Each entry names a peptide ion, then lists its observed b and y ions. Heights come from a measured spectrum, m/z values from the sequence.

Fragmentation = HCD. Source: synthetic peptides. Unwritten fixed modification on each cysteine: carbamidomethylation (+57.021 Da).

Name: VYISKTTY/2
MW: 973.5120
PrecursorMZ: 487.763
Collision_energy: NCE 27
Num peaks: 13
182.081 8 y1
263.139 53 b2
283.129 2 y2
356.697 3 y6²⁺
376.223 2 b3
384.177 3 y3
438.229 3 y7²⁺
512.271 12 y4
599.304 54 y5
692.398 1 b6
712.388 100 y6
793.445 2 b7
875.451 27 y7

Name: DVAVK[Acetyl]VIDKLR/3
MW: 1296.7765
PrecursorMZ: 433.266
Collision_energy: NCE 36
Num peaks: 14
175.119 30 y1
215.103 33 b2
286.140 6 b3
288.203 9 y2
372.242 2 y6²⁺
416.298 53 y3
457.295 38 y7²⁺
506.829 9 y8²⁺
531.325 33 y4
542.348 6 y9²⁺
644.409 89 y5
743.477 100 y6
913.583 53 y7
1012.651 2 y8

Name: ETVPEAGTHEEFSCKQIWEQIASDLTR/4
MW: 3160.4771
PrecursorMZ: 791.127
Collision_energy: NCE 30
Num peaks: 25
175.119 6 y1
231.098 23 b2
276.167 3 y2
330.166 5 b3
389.251 18 y3
504.278 10 y4
591.310 42 y5
662.347 100 y6
775.431 40 y7
869.415 8 y22³⁺
903.489 34 y8
912.429 8 y23³⁺
917.959 3 y15²⁺
944.780 94 y24³⁺
972.444 3 b17²⁺
977.803 6 y25³⁺
991.494 5 y16²⁺
1032.532 29 y9
1056.015 2 y17²⁺
1120.536 5 y18²⁺
1189.066 5 y19²⁺
1218.611 37 y10
1303.619 2 y22²⁺
1331.695 11 y11
1459.754 5 y12

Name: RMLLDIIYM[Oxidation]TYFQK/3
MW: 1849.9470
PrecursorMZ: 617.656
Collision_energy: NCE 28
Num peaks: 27
147.113 9 y1
201.120 2 b3²⁺
275.171 6 y2
315.176 1 b5²⁺
371.718 3 b6²⁺
401.233 2 b3
417.197 3 y6²⁺
422.240 10 y3
428.260 3 b7²⁺
498.728 19 y7²⁺
509.791 3 b8²⁺
514.317 2 b4
555.270 4 y8²⁺
583.309 2 b9²⁺
585.303 10 y4
629.344 61 b5
633.833 1 b10²⁺
669.326 2 y10²⁺
686.351 27 y5
742.428 100 b6
788.899 3 b12²⁺
833.386 30 y6
855.512 56 b7
996.450 55 y7
1018.575 9 b8
1109.534 6 y8
1266.658 1 b10